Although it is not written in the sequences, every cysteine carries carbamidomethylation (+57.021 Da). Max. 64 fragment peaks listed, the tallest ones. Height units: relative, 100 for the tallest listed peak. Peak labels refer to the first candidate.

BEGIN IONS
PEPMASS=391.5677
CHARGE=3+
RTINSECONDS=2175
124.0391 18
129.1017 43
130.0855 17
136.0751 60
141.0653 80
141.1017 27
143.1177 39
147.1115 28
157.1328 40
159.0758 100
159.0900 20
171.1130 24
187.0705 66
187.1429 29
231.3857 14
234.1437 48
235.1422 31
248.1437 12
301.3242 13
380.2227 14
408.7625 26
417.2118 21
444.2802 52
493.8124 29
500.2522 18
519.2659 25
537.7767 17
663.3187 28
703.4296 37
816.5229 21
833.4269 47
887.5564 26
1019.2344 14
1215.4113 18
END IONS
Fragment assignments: 129.10 is y1-H2O; 130.09 is y1-NH3; 143.12 is int VA-CO; 147.11 is y1; 159.08 is a2; 171.11 is int VA; 187.07 is b2; 234.14 is y2; 408.76 is y7 2+; 444.28 is y8 2+; 493.81 is y9 2+; 703.43 is y6; 816.52 is y7; 887.56 is y8
Proposed sequence: GEVALDKLISK - very strong, 99%
Chemical formula: C52H93N13O17
Theoretical neutral mass: 1171.6812 Da
Cleavages seen: 6 of 10
Protein's organism: Caenorhabditis elegans
Precursor neutral mass: 1171.681 Da

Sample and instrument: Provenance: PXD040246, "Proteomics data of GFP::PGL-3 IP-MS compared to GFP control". Species of origin: Caenorhabditis elegans. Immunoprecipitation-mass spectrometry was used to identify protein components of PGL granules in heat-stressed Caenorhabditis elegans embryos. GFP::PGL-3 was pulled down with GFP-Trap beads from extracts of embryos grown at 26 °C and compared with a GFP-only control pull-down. Experimental condition: material: embryos; treatment: heat stress (26 °C); extract: GFP-Trap immunoprecipitation. Enzymatic digestion was performed using trypsin. Fragment spectra were generated by HCD and measured on Orbitrap Exploris 480.